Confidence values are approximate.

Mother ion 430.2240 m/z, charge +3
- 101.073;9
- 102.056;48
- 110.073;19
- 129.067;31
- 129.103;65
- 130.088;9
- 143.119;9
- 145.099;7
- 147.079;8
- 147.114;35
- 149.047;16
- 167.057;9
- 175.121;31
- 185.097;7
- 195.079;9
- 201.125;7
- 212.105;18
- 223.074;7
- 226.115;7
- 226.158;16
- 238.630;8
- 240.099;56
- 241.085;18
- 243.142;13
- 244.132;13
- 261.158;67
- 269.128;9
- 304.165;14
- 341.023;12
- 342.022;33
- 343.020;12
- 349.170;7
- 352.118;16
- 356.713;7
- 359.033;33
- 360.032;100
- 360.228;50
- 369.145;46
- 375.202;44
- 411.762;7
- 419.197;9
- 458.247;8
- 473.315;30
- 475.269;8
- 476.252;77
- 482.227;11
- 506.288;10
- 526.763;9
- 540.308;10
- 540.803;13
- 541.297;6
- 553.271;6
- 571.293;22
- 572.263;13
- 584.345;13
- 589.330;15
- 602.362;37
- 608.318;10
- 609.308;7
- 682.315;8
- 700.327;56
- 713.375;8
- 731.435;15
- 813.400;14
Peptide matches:
1. KPESEELTAER, secure
Modified residues: none | Formula: C53H89N15O22 | Monoisotopic mass: 1287.6307 Da | Precursor mass error: +15.1 ppm | Explained intensity: 27% | Bond coverage: 6 of 10 | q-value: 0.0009 | Protein: Protein disulfide-isomerase (P4HB, P07237) | Protein positions: 328-338 | Protein's organism: Homo sapiens | Residues whose order the peaks leave open: K1-P2, E3-E6
Peak labels: y4 = 476.252, b6 = 700.327, imm(E) = 102.056, y3 = 375.202, y1 = 175.121, b2 = 226.158, y5 = 589.330, b7 = 813.400, y2 = 304.165, y10-NH3²⁺ = 572.263, b6-H2O = 682.315, y4²⁺ = 238.630, y4-H2O = 458.247, b5-H2O = 553.271

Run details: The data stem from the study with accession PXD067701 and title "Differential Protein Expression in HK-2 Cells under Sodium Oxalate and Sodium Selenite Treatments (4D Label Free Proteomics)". Organism of origin: Homo sapiens. Conditions of this sample: strain: HK-2; material: cells. Protease used: trypsin. Peptides were fragmented with HCD and the spectra were recorded on Q Exactive.